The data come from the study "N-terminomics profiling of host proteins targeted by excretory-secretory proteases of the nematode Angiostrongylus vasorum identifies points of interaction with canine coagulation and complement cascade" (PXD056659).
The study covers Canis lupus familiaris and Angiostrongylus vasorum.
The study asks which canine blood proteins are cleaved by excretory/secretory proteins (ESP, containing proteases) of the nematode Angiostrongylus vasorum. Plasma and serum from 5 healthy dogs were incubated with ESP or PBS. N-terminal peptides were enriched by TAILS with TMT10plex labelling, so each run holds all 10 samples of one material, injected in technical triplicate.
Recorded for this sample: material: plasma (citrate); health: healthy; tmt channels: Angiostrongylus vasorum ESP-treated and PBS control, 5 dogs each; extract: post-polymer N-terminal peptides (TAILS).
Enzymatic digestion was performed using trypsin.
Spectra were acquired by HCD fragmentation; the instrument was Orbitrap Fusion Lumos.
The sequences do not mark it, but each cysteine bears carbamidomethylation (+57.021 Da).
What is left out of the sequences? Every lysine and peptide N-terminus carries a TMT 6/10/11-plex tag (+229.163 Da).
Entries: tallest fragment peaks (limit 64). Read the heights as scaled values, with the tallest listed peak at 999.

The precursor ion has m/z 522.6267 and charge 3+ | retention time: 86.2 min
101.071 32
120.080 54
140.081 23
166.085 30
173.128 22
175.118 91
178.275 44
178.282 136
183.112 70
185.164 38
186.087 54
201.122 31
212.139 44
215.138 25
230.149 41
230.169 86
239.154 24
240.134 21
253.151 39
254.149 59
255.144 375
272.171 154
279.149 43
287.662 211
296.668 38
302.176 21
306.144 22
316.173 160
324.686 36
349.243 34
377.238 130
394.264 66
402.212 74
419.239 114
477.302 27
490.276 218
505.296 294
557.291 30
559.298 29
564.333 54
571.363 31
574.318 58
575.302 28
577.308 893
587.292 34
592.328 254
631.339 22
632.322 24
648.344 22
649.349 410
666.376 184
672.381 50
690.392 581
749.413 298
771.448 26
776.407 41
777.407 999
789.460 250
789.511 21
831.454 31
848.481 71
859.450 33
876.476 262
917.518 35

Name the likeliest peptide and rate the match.
FQSGQVLSAFPR (99%)

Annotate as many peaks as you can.
ion	m/z
b5	777.407
y5	577.308
y6	690.392
b4	649.349
y2-NH3	255.144
a5	749.413
b2	505.296
b6	876.476
b3	592.328
y7	789.460
y4	490.276
y2	272.171
b1	377.238
y3	419.239
y1	175.118
whole tag	230.169
y3-NH3	402.212
a6	848.481
internal LS-H2O	183.112
b3-H2O	574.318
a3	564.333
immonium F	120.080
internal GQ	186.087
y6-H2O	672.381
y8	917.518
a1	349.243
b6-NH3	859.450
immonium Q	101.071
internal LS	201.122
y5-H2O	559.298
b3-NH3	575.302
a2	477.302
y7-H2O	771.448
b4-NH3	632.322
internal LS-CO	173.128
b4-H2O	631.339
internal SAF	306.144

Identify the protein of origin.
Carboxypeptidase B2 (CPB2, A0A8C0SRM1, Canis lupus), residues 23 to 34.

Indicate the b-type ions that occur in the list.
b1, b2, b3, b4, b5 and b6.

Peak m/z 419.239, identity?
The identity of the m/z 419.239 peak is y3: the last 3 residues (FPR), charge 1+.